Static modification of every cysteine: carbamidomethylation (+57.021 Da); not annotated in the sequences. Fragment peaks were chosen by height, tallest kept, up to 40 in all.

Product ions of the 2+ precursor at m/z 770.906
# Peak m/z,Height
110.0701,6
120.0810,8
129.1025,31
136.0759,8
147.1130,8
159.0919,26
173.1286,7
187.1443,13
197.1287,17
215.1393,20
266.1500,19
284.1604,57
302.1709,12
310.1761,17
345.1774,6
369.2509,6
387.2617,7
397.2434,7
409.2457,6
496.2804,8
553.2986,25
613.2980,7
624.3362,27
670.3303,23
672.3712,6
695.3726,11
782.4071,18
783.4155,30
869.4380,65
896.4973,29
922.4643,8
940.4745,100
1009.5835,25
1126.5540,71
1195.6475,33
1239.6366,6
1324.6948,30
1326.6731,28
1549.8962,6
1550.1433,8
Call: ITSLWASSAAGSVYK - 99%
PTMs: none; Chemical formula: C70H109N17O22; Matched intensity: 70%; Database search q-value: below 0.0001; Observed mass: 1539.797 Da; Order taken from the database: I1-T2
Assigned peaks: 129.1025 = y1-H2O; 136.0759 = imm. Y; 147.1130 = y1; 159.0919 = imm. W; 187.1443 = a2; 197.1287 = b2-H2O; 215.1393 = b2; 284.1604 = b3-H2O; 302.1709 = b3; 310.1761 = y2; 397.2434 = b4-H2O; 409.2457 = y3; 496.2804 = y4; 553.2986 = y5; 624.3362 = y6; 672.3712 = b6; 695.3726 = y7; 782.4071 = y8; 869.4380 = y9; 922.4643 = y10-H2O; 940.4745 = y10; 1126.5540 = y11; 1239.6366 = y12; 1326.6731 = y13

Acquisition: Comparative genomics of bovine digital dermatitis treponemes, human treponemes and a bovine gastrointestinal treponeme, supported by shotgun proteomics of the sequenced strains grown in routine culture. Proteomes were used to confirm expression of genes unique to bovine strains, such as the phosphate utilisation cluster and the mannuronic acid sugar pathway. Recorded for this sample: organism: Treponema phagedenis; material: cell pellet. The protein sample was treated with trypsin for digestion. Source instrument: Q Exactive.